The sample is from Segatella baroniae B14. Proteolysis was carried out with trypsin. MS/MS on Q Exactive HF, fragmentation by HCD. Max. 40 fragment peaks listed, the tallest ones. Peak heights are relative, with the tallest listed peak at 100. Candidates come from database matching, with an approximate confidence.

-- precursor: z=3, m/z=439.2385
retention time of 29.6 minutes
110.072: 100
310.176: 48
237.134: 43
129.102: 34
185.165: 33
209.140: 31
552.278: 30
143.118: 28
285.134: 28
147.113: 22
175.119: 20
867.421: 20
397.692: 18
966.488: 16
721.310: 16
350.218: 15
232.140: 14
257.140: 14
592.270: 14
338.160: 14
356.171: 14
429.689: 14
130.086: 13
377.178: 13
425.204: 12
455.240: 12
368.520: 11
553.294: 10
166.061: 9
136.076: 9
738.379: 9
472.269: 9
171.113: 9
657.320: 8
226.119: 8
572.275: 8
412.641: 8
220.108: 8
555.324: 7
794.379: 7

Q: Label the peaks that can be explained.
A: 110.072: imm(H), 129.102: y1-H2O, 130.086: y1-NH3, 136.076: imm(Y), 147.113: y1, 185.165: a2, 209.140: internal VH-CO, 237.134: internal VH, 310.176: y2, 350.218: b3, 368.520: y9^3, 425.204: y3, 552.278: y9^2, 553.294: y4, 738.379: y6, 867.421: y7, 966.488: y8

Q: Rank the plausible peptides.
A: IVHVEANKDYK
Estimated confidence: very strong, 99%
Next best: -